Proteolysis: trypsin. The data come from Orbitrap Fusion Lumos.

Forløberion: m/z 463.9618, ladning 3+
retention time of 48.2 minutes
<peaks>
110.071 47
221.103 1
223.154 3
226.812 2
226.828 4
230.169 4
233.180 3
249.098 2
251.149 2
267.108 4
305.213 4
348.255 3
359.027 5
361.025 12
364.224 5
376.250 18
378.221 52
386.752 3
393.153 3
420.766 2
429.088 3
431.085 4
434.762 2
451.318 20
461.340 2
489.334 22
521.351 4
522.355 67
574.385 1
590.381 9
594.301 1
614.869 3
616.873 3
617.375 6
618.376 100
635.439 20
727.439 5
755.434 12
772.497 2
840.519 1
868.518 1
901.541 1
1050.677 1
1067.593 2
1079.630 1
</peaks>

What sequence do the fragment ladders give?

Charge 3+ and m/z 463.9618 put the neutral mass of the precursor at 1388.864 Da.

With water plus a proton (19.018) as the starting point, the y ladder from the C-terminus reads:
y1 451.318: +432.300 = K(+304.21)
y2 522.355: +71.037 = A
y3 635.439: +113.084 = L/I
y4 772.497: +137.058 = H
y5 901.541: +129.044 = E
From the last y ion to the whole peptide (MH+): 488.33 = tentatively A + L/I, after taking off the terminal +304.21, order unknown

Here is the b series, read from the N-terminus and starting from a proton (1.007):
b1 376.250: +375.243 = A with the terminal +304.21
b2 489.334: +113.084 = L/I
b3 618.376: +129.042 = E
b4 755.434: +137.058 = H
b5 868.518: +113.084 = L/I
From the last b ion to the whole peptide (MH+, less water): 503.34 = tentatively A + K(+304.21), order unknown

The assignment is [TMTpro]-AIEHIAK[TMTpro], and calculation gives its mass as 1388.864 Da. Note that the steps do not separate L from I.

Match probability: 0.99
Fragment annotation: {"imm(H)": 110.07, "internal-HI-CO": 223.15, "internal-EH-H2O": 249.10, "internal-HI": 251.15, "internal-EH": 267.11, "whole tag": 305.21, "a1": 348.26, "b1": 376.25, "b4++": 378.22, "y4++": 386.75, "b5++": 434.76, "y1": 451.32, "a2": 461.34, "b2": 489.33, "y2": 522.36, "a3": 590.38, "b3": 618.38, "y3": 635.44, "a4": 727.44, "b4": 755.43, "y4": 772.50, "a5": 840.52, "b5": 868.52, "y5": 901.54}